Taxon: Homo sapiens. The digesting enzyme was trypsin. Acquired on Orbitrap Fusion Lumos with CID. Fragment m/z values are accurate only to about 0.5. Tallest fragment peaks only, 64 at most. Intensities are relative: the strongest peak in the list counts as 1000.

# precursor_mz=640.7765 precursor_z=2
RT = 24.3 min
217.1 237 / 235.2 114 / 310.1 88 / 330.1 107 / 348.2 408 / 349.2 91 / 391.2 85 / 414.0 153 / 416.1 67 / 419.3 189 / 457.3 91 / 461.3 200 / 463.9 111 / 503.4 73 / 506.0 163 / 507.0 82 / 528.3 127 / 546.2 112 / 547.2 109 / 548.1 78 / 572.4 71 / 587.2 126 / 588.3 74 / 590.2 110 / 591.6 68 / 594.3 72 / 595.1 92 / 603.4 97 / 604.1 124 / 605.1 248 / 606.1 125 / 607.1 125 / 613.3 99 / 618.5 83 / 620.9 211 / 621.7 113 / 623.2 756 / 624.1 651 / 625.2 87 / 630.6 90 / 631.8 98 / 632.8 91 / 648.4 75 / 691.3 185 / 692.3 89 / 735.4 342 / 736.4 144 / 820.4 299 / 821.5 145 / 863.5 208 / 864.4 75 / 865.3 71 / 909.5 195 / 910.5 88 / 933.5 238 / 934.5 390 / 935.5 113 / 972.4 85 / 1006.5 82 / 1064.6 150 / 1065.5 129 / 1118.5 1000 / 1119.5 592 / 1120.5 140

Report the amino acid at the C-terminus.
G, glycine.

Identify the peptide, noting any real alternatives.
SEMIEYHDISG, probability 0.99

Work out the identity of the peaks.
* 217.1 = b2
* 330.1 = b3-H2O
* 348.2 = b3
* 391.2 = y4
* 461.3 = b4
* 503.4 = b8++
* 528.3 = y5
* 572.4 = b5-H2O
* 590.2 = b5
* 594.3 = b10-H2O++
* 631.8 = prec-H2O++
* 691.3 = y6
* 692.3 = y6 M+1
* 735.4 = b6-H2O
* 736.4 = b6-H2O M+1
* 820.4 = y7
* 821.5 = y7 M+1
* 933.5 = y8
* 1064.6 = y9
* 1065.5 = y9 M+1
* 1118.5 = b9
* 1119.5 = b9 M+1

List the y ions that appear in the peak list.
y4, y5, y6, y7, y8 and y9.

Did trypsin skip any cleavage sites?
Count: 0.

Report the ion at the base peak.
m/z 1118.5 = b9; the first 9 residues (SEMIEYHDI), charge 1+.